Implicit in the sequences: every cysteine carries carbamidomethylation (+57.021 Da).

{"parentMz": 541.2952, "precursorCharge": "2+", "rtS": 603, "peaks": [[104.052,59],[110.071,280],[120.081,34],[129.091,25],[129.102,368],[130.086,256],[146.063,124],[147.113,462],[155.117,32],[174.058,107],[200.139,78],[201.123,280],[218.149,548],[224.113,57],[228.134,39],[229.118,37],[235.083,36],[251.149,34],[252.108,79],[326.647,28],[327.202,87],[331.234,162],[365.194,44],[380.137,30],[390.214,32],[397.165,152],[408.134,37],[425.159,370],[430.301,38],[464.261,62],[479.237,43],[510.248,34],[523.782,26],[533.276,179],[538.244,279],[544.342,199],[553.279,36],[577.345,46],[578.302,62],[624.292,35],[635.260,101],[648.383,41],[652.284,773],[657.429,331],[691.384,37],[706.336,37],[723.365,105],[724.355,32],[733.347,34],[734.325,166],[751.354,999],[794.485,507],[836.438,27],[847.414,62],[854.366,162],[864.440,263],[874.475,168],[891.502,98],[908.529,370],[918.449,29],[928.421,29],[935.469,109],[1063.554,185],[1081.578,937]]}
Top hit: (+42.01)-MNHLNVLAK (99%)
Chemical formula: C47H80N14O13S; Error: +0.8 ppm; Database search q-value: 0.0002; Stretches of unproven order: none
Identified fragments: [(104.052, "Imm-M"), (110.071, "Imm-H"), (129.102, "y1-H2O"), (130.086, "y1-NH3"), (146.063, "a1"), (147.113, "y1"), (174.058, "b1"), (200.139, "y2-H2O"), (201.123, "y2-NH3"), (218.149, "y2"), (224.113, "internal NH-CO"), (228.134, "internal LN"), (251.149, "internal HL"), (252.108, "internal NH"), (326.647, "b5++"), (327.202, "internal LNV"), (331.234, "y3"), (365.194, "internal NHL"), (397.165, "a3"), (408.134, "b3-NH3"), (425.159, "b3"), (430.301, "y4"), (464.261, "internal HLNV"), (479.237, "internal NHLN"), (510.248, "a4"), (538.244, "b4"), (544.342, "y5"), (624.292, "a5"), (635.260, "b5-NH3"), (652.284, "b5"), (657.429, "y6"), (733.347, "b6-H2O"), (734.325, "b6-NH3"), (751.354, "b6"), (794.485, "y7"), (836.438, "a7"), (847.414, "b7-NH3"), (864.440, "b7"), (891.502, "y8-NH3"), (908.529, "y8"), (918.449, "b8-NH3"), (935.469, "b8"), (1081.578, "p")]

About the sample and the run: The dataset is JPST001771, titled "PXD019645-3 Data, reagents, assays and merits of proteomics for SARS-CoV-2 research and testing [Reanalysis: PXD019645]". Proteins were subjected to digestion with trypsin. Tandem mass spectra were obtained on Orbitrap Fusion Lumos.